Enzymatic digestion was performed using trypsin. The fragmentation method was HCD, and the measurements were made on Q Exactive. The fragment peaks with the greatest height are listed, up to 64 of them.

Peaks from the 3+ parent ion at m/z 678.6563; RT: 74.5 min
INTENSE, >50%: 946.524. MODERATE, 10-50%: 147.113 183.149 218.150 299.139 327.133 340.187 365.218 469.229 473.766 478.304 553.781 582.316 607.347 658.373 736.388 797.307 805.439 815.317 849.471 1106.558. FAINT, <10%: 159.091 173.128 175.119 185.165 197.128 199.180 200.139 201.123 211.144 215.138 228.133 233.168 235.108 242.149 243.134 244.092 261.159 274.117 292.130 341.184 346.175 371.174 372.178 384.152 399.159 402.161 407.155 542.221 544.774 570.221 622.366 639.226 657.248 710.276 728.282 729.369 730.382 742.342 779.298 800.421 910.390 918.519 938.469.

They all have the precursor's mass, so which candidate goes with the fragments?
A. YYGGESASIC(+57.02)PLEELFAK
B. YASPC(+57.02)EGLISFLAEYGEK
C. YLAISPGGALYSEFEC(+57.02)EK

A = YYGGESASIC(+57.02)PLEELFAK.

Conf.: very high
Peak labels:
ion	m/z
y1+	147.113
int(PL-CO)	183.149
y2-H2O+	200.139
y2-NH3+	201.123
int(PL)	211.144
int(LE-CO)	215.138
y2+	218.150
int(LE)	243.134
int(GGE)	244.092
int(LF)	261.159
a2+	299.139
b2+	327.133
int(PLE)	340.187
y3+	365.218
int(IC(+57.02)P)	371.174
int(LEE)	372.178
b3+	384.152
int(YGGE)	407.155
int(PLEE)	469.229
y8++	473.766
y4+	478.304
a5+	542.221
y9-H2O++	544.774
y9++	553.781
b5+	570.221
int(PLEEL)	582.316
y5+	607.347
b6+	657.248
b7-H2O+	710.276
b7+	728.282
y6+	736.388
b8-H2O+	797.307
b8+	815.317
y7+	849.471
b9-H2O+	910.390
y8+	946.524
y9+	1106.558